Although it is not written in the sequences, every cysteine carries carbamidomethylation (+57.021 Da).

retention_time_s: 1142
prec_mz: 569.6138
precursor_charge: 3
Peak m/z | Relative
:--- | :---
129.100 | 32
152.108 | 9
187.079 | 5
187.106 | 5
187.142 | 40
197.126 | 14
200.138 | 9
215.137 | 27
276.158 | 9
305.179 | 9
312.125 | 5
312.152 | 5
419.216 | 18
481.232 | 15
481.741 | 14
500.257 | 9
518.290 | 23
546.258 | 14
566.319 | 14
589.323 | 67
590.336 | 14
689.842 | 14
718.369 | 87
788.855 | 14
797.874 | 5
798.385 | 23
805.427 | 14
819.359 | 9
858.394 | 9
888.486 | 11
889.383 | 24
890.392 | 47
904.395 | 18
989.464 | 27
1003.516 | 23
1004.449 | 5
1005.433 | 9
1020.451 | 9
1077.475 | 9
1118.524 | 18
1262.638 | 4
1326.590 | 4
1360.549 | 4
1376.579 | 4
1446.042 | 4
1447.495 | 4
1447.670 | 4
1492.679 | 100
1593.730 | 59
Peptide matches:
* LTDDMKDAVEAVNSAK [confident, 99%]
Modifications: none
Elemental formula: C70H119N19O28S
Theoretical neutral mass: 1705.8193 Da
Error: +0.2 ppm
Bonds covered: 10 of 15
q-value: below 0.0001
Residues the ladder does not order: M5-K6, V12-N13, S14-K16
Ion assignments:
- 305.179: y3
- 518.290: y5
- 589.323: y6
- 718.369: y7
- 888.486: y9
- 1003.516: y10
- 1262.638: y12
- 1492.679: y14
- 1593.730: y15
- 215.137: b2
- 819.359: b7
- 890.392: b8
- 989.464: b9
- 1118.524: b10
- 129.100: y1-H2O
- 200.138: y2-H2O
- 788.855: y15-NH3 2+
- 197.126: b2-H2O
- 312.152: b3-H2O
- 187.142: a2

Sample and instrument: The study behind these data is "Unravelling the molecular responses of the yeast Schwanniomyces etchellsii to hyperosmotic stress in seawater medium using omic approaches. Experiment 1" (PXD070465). Conditions of this sample: organism: Schwanniomyces etchellsii; strain: CECT 11406; material: yeast cells. The peptides result from digestion with trypsin. These spectra were measured on TripleTOF 6600+.